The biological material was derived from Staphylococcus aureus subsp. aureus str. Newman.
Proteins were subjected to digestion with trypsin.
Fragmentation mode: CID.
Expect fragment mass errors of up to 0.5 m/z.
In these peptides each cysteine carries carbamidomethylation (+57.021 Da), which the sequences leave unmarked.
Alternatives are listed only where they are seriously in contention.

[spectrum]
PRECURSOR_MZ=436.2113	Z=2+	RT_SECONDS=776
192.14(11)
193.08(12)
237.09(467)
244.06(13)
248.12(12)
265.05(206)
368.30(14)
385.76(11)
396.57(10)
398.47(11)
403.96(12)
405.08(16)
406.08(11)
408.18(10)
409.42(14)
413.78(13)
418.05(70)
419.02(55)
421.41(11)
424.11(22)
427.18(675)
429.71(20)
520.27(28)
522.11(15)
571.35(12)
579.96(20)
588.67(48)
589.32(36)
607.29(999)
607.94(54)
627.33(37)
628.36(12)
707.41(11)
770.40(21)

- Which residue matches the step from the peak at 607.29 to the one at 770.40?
  The gap amounts to 163.11; the matching residue is tyrosine (Y) at residue mass 163.06.

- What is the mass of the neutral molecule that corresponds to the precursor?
  870.408 Da, the result of (m/z minus 1.00728) times 2.

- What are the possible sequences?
  TYSNSATK
Probability correct: 0.98

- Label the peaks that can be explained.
  - a2, 237.09
- b2, 265.05
- precursor-H2O(2+), 427.18
- y5, 520.27
- y6-H2O, 589.32
- y6, 607.29
- y7, 770.40

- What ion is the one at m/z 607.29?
  Identity of m/z 607.29: y6 - the last 6 residues (SNSATK), charge 1+.

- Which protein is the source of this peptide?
  Ribosome hibernation promotion factor (hpf, Q99VM3), residues 46 to 53.

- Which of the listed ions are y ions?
  y5, y6 and y7.

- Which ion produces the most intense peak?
  m/z 607.29 is labelled y6, which refers to the last 6 residues (SNSATK), charge 1+.